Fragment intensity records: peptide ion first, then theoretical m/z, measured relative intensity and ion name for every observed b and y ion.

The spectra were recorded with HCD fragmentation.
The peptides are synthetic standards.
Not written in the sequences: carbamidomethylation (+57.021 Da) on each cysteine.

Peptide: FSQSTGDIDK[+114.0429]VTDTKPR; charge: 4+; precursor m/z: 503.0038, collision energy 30
175.119(8) y1
200.637(1) y3++
235.108(26) b2
251.161(56) y4++
272.172(60) y2
308.674(4) y5++
353.537(2) y8+++
359.198(22) y6++
363.166(5) b3
391.879(5) y9+++
400.267(13) y3
408.732(19) y7++
429.574(20) y10+++
450.198(5) b4
467.916(6) y11+++
486.923(10) y12+++
501.314(43) y4
520.606(11) y13+++
529.801(38) y8++
549.616(10) y14+++
587.315(100) y9++
592.302(5) y15+++
616.341(32) y5
621.313(5) y16+++
643.857(40) y10++
701.370(26) y11++
717.389(78) y6
729.881(68) y12++
780.405(34) y13++
816.457(36) y7
823.921(78) y14++
1058.595(5) y8
1173.622(5) y9

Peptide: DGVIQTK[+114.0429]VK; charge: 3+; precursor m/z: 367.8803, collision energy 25
147.113(30) y1
173.056(23) b2
246.181(34) y2
272.124(55) b3
295.187(4) y4++
359.216(10) y5++
385.208(8) b4
415.758(30) y6++
488.319(29) y3
493.803(11) y8++
589.367(100) y4
717.425(42) y5
830.509(6) y6

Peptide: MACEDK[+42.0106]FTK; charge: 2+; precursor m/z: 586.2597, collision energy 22
147.113(9) y1
203.085(40) b2
248.160(9) y2
363.116(18) b3
395.229(7) y3
485.221(100) y7++
492.158(5) b4
520.740(29) y8++
565.334(6) y4
607.185(4) b5
680.361(17) y5
777.291(2) b6
809.404(39) y6
924.359(3) b7
969.435(90) y7
1025.407(5) b8
1040.472(39) y8